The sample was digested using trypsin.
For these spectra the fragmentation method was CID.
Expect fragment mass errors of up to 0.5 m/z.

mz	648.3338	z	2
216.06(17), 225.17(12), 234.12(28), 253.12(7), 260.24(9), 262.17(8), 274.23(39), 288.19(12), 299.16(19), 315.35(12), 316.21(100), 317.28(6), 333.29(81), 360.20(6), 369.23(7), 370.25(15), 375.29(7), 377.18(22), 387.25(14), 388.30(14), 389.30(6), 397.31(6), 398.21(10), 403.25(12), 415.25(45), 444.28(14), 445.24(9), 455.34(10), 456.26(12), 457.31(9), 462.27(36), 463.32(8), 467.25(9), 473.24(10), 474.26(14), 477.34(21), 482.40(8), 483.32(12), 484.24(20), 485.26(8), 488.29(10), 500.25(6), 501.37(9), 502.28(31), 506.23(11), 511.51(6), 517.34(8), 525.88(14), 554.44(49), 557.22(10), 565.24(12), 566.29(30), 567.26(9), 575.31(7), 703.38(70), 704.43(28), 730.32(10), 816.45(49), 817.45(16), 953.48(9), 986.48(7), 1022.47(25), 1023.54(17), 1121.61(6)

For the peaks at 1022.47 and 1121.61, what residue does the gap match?
The spacing of 99.14 matches valine (V), whose residue mass is 99.07.

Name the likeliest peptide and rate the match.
{"STGPHLHYEVR": "90%"}

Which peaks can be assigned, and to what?
y5: 703.38
y6: 816.45
y9++: 554.44
y2: 274.23
b5-H2O: 462.27
y4: 566.29
y5 isotope: 704.43
b9: 1022.47
y7++: 477.34
b9 isotope: 1023.54
y6 isotope: 817.45
y8++: 525.88
y3: 403.25
b7: 730.32
y4 isotope: 567.26
y7: 953.48
b5-H2O isotope: 463.32
b6-H2O: 575.31
b10: 1121.61